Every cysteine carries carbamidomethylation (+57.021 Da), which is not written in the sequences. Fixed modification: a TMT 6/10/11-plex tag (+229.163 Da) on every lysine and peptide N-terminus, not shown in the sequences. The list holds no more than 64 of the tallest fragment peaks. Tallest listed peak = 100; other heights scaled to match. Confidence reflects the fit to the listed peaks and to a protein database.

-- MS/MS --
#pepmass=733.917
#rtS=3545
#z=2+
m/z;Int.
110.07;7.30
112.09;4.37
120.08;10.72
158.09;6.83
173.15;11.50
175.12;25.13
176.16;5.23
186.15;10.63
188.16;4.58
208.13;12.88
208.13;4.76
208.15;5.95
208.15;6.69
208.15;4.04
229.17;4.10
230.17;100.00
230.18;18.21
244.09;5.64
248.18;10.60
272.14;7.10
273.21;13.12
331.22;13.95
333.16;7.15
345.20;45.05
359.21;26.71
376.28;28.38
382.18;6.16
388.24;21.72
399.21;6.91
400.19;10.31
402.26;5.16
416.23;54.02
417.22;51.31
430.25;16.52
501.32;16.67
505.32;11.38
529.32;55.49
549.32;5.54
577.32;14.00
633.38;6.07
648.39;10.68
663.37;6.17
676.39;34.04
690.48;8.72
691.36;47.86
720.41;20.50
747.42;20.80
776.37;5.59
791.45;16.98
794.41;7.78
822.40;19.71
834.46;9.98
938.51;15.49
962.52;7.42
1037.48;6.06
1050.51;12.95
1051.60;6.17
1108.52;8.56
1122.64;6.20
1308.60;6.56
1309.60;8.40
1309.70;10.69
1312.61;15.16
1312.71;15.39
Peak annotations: 376.28 y(1); 505.32 y(2); 633.38 y(3); 720.41 y(4); 791.45 y(5); 938.51 y(6); 1051.60 y(7); 1122.64 y(8); 345.20 b(1); 416.23 b(2); 529.32 b(3); 676.39 b(4); 747.42 b(5); 834.46 b(6); 962.52 b(7); 388.24 a(2); 501.32 a(3); 648.39 a(4); 120.08 F immonium; 230.17 intact tag
Top candidate: DALFASQEK
Match confidence: 0.99
Next best: -
Mods: only the fixed ones
Molecular formula: C60[13C]8H109N13[15N]2O20
Calculated mass: 1465.8182 Da
Bonds covered: 8 of 8
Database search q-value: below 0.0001
Source protein: Peroxisomal biogenesis factor 19 (PEX19, P40855)
Organism: Homo sapiens
Measured neutral mass: 1465.819 Da
Stretches of unproven order: none
Probable second peptide in the scan: EAFNMIDQNR (2+, m/z 733.87): 175.12 y(1); 417.22 y(3); 430.25 b(2); 577.32 b(3); 691.36 b(4); 776.37 y(6); 822.40 b(5); 1037.48 y(8); 1050.51 b(7); 1108.52 y(9)

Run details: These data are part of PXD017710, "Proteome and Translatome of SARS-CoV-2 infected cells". The sample was sourced from Homo sapiens. Digest: trypsin. MS/MS on Q Exactive HF, fragmentation by HCD.